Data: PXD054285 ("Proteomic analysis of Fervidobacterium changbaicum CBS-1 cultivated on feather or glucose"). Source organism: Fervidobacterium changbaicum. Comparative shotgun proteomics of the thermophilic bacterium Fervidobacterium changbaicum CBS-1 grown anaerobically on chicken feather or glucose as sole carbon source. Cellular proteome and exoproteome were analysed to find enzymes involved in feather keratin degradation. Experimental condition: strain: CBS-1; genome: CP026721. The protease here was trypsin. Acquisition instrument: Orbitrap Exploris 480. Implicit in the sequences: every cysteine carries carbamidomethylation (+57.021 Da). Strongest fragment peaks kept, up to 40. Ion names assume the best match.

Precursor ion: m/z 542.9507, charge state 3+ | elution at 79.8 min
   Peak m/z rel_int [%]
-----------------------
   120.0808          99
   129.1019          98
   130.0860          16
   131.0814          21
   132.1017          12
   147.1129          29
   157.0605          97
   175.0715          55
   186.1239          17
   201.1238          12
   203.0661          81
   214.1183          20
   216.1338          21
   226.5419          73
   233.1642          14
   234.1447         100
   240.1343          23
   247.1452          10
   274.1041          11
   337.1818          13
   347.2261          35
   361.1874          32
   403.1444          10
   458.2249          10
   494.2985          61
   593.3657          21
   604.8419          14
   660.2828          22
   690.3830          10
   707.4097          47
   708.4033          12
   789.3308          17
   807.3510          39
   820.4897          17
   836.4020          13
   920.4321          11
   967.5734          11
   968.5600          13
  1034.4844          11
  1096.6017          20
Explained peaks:
mz,ion
120.0808,imm F
129.1019,y1-H2O
130.0860,y1-NH3
147.1129,y1
175.0715,a2
186.1239,int. NV-CO
201.1238,int. IS
203.0661,b2
214.1183,int. NV
216.1338,y2-H2O
234.1447,y2
247.1452,int. VF
274.1041,b3
347.2261,y3
361.1874,int. NVF
403.1444,b4
458.2249,int. AEKE
494.2985,y4
593.3657,y5
660.2828,b6
690.3830,y6-NH3
707.4097,y6
789.3308,b7-H2O
807.3510,b7
820.4897,y7
920.4321,b8
967.5734,y8
1034.4844,b9
1096.6017,y9
Interpretation: SDAEKEFLNVFISK, secure
Mods: none; Monoisotopic mass: 1625.8301 Da; Bond coverage: 12 of 13; Source protein: Ig-like domain (Group 3) (CBS1_04245, A0ABX5QRR5); Protein's organism: Fervidobacterium changbaicum; Measured neutral mass: 1625.830 Da